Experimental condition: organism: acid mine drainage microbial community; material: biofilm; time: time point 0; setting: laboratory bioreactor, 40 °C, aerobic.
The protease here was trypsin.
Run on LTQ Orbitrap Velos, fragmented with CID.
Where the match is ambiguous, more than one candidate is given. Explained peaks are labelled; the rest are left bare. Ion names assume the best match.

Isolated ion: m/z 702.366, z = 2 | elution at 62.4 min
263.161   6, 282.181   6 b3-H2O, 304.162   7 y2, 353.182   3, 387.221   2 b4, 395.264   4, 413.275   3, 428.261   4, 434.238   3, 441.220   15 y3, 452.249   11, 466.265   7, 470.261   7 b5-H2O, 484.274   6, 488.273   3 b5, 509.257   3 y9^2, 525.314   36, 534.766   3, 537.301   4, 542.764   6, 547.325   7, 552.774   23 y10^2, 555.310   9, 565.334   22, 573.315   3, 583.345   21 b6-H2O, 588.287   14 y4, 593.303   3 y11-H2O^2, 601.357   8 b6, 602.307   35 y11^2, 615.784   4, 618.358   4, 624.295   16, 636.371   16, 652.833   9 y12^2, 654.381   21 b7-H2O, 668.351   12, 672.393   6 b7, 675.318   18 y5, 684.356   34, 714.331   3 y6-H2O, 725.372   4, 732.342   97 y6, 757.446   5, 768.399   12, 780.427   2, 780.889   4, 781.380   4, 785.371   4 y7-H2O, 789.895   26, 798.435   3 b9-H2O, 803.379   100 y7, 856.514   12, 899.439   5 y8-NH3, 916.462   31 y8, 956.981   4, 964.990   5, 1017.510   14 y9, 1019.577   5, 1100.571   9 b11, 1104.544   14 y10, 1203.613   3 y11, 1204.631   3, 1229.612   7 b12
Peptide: VTVSTIAGSFHER
ID confidence: confident
Modified residues: none
Elemental formula: C61H98N18O20
Calculated mass: 1402.7205 Da
Bond coverage: 12 of 12